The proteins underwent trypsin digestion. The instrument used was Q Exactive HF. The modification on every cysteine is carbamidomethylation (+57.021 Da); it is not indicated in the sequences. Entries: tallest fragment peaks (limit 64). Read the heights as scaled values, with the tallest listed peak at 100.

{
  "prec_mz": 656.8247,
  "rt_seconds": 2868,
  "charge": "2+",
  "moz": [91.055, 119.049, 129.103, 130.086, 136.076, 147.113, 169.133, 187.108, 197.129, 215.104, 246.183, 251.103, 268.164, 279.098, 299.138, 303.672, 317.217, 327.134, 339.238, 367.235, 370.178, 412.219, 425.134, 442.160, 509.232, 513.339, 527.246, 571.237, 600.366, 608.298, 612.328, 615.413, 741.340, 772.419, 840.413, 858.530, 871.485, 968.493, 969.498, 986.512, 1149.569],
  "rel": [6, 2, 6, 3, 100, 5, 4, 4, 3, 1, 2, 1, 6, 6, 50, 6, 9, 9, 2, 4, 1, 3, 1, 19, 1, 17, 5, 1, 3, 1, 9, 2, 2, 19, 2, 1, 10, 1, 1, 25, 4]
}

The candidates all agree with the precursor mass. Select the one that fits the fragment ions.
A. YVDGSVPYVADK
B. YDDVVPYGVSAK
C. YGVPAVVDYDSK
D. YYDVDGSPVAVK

Candidate D.

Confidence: 0.99
Interpreted peaks:
- 136.076: immonium Y
- 299.138: a2
- 986.512: y10
- 442.160: b3
- 772.419: y8
- 513.339: y5
- 871.485: y9
- 327.134: b2
- 317.217: y3
- 268.164: int(PVA)
- 129.103: y1-H2O
- 279.098: int(YD)
- 147.113: y1
- 187.108: int(DV-CO)
- 367.235: int(PVAV)
- 169.133: int(PV-CO)
- 1149.569: y11
- 197.129: int(PV)
- 600.366: y6
- 130.086: y1-NH3
- 246.183: y2
- 215.104: int(DV)
- 251.103: int(YD-CO)
- 969.498: y10-NH3
- 968.493: y10-H2O